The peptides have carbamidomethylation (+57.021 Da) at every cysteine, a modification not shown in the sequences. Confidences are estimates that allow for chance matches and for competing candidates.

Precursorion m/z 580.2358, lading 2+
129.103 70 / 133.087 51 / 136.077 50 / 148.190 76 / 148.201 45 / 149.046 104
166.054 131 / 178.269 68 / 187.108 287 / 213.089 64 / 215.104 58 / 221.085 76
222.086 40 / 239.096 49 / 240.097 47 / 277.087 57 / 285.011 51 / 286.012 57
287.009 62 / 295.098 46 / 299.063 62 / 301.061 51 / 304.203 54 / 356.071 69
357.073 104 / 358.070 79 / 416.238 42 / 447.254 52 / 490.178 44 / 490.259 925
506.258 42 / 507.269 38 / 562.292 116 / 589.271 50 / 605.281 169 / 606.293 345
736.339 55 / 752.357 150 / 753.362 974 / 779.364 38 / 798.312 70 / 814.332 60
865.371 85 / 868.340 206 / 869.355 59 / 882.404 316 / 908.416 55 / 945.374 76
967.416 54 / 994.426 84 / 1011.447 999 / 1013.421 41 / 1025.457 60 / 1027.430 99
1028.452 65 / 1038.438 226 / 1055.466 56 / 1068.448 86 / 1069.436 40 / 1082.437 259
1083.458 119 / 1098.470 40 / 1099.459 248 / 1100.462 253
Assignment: DVMKDFEEM(+15.99) - 0.99
Modifications: oxidation on M9
Calculated monoisotopic mass: 1158.4573 Da
Error: -0.2 ppm
Matched intensity: 55%
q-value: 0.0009
Source protein: Cytochrome c oxidase subunit 6C (COX6C, P09669)
Location: 57-65
Measured neutral mass: 1158.457 Da
Stretches of unproven order: D1-V2, K4-D5
Fragment annotation:
y1: 166.054
y2: 295.098
y6: 814.332
y7: 945.374
z6: 798.312
b2: 215.104
b5: 589.271
b6: 736.339
b7: 865.371
b8: 994.426
c5: 606.293
c6: 753.362
c7: 882.404
c8: 1011.447
y2-H2O: 277.087
c4-H: 490.259
c6-H: 752.357
a2: 187.108

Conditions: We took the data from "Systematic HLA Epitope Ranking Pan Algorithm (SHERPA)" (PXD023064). Sample origin: Homo sapiens. Proteolytic digestion was not part of the sample preparation. Instrument: Orbitrap Fusion Lumos (fragmentation by EThcD).